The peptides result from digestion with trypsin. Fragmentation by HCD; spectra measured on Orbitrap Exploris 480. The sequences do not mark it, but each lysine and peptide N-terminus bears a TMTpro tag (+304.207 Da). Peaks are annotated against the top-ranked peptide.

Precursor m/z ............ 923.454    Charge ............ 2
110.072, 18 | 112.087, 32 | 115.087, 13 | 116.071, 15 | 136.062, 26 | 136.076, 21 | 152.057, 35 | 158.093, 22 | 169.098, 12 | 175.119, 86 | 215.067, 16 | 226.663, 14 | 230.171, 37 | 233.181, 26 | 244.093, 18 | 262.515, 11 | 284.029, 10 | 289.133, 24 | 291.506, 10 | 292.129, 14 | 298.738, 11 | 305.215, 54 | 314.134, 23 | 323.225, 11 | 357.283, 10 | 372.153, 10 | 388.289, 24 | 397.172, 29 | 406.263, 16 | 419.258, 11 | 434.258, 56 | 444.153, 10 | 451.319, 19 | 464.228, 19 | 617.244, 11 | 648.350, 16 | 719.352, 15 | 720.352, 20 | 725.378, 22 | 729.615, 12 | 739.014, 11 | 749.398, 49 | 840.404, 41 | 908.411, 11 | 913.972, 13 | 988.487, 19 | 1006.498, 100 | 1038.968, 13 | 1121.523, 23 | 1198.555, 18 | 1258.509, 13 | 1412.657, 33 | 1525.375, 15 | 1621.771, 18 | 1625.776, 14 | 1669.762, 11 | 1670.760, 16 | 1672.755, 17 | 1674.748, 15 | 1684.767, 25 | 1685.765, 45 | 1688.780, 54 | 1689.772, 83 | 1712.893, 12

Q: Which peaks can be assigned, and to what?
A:
ion	m/z
y9	1006.50
y1	175.12
b1	434.26
whole tag	305.22
y7	749.40
b4	840.40
y12	1412.66
Imm-R-NH3	112.09
y2-NH3	289.13
y10	1121.52
y1-NH3	158.09
b3	725.38
Imm-Y	136.08
y9-H2O	988.49
y4	464.23
b7	1198.56
y6	648.35
a1	406.26
int(QDQ)	372.15

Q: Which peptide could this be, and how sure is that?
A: EYQDQETALSAMR [confident, 99%]